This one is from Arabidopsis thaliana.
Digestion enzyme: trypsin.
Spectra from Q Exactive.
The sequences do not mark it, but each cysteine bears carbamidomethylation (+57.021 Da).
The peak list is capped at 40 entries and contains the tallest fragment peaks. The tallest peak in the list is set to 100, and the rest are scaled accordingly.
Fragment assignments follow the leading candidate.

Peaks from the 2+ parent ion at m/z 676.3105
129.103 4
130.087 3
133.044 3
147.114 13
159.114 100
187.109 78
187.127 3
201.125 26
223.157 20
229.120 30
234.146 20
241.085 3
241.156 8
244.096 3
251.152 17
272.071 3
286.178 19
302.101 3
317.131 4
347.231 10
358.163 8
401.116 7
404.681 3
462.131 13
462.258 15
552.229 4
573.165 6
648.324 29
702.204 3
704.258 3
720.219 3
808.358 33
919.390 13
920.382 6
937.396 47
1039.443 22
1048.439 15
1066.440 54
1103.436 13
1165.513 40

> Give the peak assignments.
a2+ at 159.11, b2+ at 187.11, y9+ at 1066.44, y8+ at 937.40, y10+ at 1165.51, y7+ at 808.36, VE internal at 229.12, y6+ at 648.32, IS internal at 201.13, y2+ at 234.15, b3+ at 286.18, y4+ at 462.26, y9-H2O+ at 1048.44, y8-H2O+ at 919.39, CGED internal at 462.13, y1+ at 147.11, y3+ at 347.23, VEE internal at 358.16, y1-H2O+ at 129.10, y1-NH3+ at 130.09, imm C(cam) at 133.04, GED internal at 302.10, y7++ at 404.68

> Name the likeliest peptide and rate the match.
SVVEECGEDISK 99%

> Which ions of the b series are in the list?
b2 and b3.